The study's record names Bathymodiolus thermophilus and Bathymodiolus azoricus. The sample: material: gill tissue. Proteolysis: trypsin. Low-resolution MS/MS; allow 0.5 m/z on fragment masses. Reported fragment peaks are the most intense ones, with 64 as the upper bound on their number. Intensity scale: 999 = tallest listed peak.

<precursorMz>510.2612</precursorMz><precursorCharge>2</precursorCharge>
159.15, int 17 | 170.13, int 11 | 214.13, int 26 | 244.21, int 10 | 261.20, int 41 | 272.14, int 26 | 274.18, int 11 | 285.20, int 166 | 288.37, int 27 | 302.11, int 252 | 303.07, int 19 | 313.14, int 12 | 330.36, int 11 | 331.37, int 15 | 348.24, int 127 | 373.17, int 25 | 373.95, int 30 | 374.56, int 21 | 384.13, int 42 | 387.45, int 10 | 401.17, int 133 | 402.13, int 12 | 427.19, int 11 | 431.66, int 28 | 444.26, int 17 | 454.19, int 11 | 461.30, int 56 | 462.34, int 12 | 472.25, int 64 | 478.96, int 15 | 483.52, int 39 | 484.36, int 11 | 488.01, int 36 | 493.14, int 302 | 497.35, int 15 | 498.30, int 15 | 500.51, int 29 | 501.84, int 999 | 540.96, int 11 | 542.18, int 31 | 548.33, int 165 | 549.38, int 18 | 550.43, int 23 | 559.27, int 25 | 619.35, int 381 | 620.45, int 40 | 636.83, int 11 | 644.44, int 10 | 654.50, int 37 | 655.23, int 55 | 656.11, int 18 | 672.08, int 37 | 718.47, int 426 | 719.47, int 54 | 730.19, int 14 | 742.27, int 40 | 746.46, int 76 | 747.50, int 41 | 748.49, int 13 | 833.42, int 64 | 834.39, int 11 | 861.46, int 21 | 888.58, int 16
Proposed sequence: WDVASISNK (0.99)
PTMs: none
Matched intensity: 49%
Precursor neutral mass: 1018.508 Da
Peak annotations: 261.20 = y2, 285.20 = b2-NH3, 302.11 = b2, 348.24 = y3, 373.17 = a3, 384.13 = b3-NH3, 401.17 = b3, 402.13 = b3 13C, 461.30 = y4, 462.34 = y4 13C, 472.25 = b4, 548.33 = y5, 549.38 = y5 13C, 559.27 = b5, 619.35 = y6, 620.45 = y6 13C, 718.47 = y7, 719.47 = y7 13C, 833.42 = y8, 834.39 = y8 13C